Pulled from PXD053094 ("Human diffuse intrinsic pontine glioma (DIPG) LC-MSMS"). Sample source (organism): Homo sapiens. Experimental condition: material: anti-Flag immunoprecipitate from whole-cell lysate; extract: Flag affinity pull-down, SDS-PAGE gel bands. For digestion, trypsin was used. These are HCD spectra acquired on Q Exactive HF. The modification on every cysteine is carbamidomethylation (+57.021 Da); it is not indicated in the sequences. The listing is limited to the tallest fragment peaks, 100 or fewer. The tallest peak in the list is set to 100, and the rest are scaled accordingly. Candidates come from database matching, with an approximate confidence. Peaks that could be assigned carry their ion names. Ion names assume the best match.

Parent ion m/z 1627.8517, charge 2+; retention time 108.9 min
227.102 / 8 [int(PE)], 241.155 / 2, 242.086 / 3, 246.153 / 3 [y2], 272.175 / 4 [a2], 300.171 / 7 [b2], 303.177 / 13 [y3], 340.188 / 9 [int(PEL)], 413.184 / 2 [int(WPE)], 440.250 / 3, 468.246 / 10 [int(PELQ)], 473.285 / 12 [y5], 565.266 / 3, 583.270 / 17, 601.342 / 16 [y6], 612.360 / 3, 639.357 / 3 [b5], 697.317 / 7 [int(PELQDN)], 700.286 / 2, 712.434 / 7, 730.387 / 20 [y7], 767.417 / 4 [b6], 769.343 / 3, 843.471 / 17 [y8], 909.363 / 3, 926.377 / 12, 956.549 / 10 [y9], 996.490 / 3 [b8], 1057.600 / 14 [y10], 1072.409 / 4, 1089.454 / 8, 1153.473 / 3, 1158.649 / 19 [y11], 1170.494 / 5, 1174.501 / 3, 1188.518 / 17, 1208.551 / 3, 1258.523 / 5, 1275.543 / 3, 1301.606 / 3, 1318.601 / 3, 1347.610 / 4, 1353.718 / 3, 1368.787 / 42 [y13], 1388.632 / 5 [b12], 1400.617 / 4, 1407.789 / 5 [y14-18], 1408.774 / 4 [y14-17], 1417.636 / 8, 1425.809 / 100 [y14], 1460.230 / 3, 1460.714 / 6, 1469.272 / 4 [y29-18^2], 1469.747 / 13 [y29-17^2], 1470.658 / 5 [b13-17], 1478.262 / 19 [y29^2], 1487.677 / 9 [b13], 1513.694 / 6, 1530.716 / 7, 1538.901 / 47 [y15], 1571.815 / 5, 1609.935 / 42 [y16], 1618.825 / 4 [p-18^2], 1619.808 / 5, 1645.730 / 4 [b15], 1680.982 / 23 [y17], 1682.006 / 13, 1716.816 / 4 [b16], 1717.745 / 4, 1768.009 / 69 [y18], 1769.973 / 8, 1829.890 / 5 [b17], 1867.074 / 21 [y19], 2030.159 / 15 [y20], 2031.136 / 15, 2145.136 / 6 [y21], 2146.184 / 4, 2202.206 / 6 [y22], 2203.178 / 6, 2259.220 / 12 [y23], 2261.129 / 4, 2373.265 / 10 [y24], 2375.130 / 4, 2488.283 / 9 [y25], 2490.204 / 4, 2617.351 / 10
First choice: LWPELQDNGGDYVSAALGPLTTLLEQGLGAR, 0.99
Modifications: none
Precursor error: +8.3 ppm
Bonds covered: 24 of 30